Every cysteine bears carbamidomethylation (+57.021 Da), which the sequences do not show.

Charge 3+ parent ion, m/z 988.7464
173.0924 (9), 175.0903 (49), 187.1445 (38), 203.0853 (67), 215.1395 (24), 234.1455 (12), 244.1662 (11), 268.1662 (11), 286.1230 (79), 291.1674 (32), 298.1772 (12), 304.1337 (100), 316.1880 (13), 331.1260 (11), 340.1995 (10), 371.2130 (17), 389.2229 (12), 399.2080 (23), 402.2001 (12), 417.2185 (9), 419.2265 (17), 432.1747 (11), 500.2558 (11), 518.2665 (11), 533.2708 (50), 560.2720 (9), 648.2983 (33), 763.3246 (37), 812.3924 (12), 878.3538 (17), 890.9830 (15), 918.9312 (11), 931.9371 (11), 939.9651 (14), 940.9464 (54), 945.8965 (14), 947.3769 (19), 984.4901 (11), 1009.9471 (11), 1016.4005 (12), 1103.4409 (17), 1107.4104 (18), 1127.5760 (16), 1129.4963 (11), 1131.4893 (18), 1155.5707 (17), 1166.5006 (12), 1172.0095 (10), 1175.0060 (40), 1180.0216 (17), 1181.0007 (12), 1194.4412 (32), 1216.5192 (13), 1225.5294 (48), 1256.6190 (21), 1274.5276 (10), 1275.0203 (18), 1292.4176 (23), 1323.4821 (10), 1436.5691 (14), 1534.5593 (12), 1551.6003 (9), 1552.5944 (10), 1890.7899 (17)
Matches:
  MATLTSGGEKPNKDLESCS[Phospho]DDDNQGSK (probable, 95%)
Elemental formula: C113H187N34O53PS2; Bond coverage: 12 of 26; Neutral mass: 2963.217 Da; Residues whose order the peaks leave open: M1-A2, S6-E16, S17-S19, S26-K27
Peak assignments: 173.0924 -> AT internal | 175.0903 -> a2 | 187.1445 -> TL-CO internal | 203.0853 -> b2 | 215.1395 -> TL internal | 234.1455 -> y2 | 286.1230 -> b3-H2O | 291.1674 -> y3 | 298.1772 -> TLT-H2O internal | 304.1337 -> b3 | 316.1880 -> TLT internal | 331.1260 -> SGGE internal | 340.1995 -> KPN internal | 389.2229 -> a4 | 399.2080 -> b4-H2O | 402.2001 -> y4-NH3 | 417.2185 -> b4 | 419.2265 -> y4 | 500.2558 -> b5-H2O | 518.2665 -> b5 | 533.2708 -> y5 | 648.2983 -> y6 | 763.3246 -> y7 | 878.3538 -> y8 | 945.8965 -> y17-H3PO4++ | 947.3769 -> y9-H3PO4 | 1009.9471 -> y18-H3PO4++ | 1107.4104 -> y10-H3PO4 | 1131.4893 -> y21-H3PO4++ | 1175.0060 -> y22-H3PO4++ | 1194.4412 -> y11-H3PO4 | 1225.5294 -> y23-H3PO4++ | 1274.5276 -> y23++ | 1275.0203 -> y23++ isotope | 1292.4176 -> y11 | 1323.4821 -> y12-H3PO4 | 1436.5691 -> y13-H3PO4 | 1551.6003 -> y14-H3PO4 | 1552.5944 -> y14-H3PO4 isotope | 1890.7899 -> y17-H3PO4

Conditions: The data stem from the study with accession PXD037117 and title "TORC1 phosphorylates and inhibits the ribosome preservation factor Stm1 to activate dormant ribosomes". The study's record names Saccharomyces cerevisiae and Homo sapiens. Recorded for this sample: extract: phosphopeptides (Fe(III)-IMAC enrichment). Instrument for these spectra: Orbitrap Fusion Lumos.